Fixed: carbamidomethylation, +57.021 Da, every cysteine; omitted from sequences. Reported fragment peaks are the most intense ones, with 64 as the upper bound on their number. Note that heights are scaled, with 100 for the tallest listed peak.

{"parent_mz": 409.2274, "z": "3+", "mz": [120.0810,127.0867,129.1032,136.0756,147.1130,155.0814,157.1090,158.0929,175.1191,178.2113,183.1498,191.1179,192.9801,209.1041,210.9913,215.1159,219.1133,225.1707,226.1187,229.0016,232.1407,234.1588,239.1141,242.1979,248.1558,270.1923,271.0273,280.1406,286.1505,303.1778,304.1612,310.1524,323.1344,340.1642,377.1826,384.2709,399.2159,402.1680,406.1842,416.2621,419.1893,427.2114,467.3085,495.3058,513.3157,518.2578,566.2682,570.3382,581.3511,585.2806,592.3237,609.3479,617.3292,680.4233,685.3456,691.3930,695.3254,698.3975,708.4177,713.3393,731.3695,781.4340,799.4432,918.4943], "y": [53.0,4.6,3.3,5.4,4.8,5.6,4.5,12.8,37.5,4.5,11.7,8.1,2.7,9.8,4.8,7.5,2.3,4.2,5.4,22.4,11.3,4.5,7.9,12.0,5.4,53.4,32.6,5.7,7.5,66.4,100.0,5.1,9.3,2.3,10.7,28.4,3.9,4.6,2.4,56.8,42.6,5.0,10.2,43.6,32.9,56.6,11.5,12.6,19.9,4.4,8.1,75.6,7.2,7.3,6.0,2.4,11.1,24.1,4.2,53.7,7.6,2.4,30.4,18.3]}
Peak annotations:
ion	m/z
y1	175.1191
y2	304.1612
y3	419.1893
y4	518.2578
y5	617.3292
y6	731.3695
b2	270.1923
b4	495.3058
b4 2+	248.1558
b5	609.3479
b6	708.4177
y1-H2O	157.1090
y1-NH3	158.0929
y2-H2O	286.1505
b2-NH3 2+	127.0867
b5-NH3	592.3237
b6-NH3	691.3930
a2	242.1979
a4	467.3085
a5	581.3511
a6	680.4233
internal-PQ	226.1187
internal-PQN	340.1642
Shortlist:
  RIPQNVVDER (confidence 99%)
Mods: none; Formula: C51H88N18O17; Monoisotopic mass: 1224.6575 Da; Intensity explained: 46%; Bonds covered: 7 of 9; Protein match: Cytochrome b-c1 complex subunit 7 (LOC113502006, A0A7E5WG99); Residues: 46-55; Observed mass: 1224.660 Da

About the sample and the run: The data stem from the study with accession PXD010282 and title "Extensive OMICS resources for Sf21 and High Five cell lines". The study covers Spodoptera frugiperda and Trichoplusia ni. Conditions of this sample: strain: High Five; material: cells; extract: tryptic peptides, high pH reversed-phase prefractionated; method: MaxQuant Andromeda peak list, HCD FTMS. Proteolysis: trypsin. These are deconvoluted peaks, so an ion of higher charge, the precursor included, can appear at its 1+ m/z.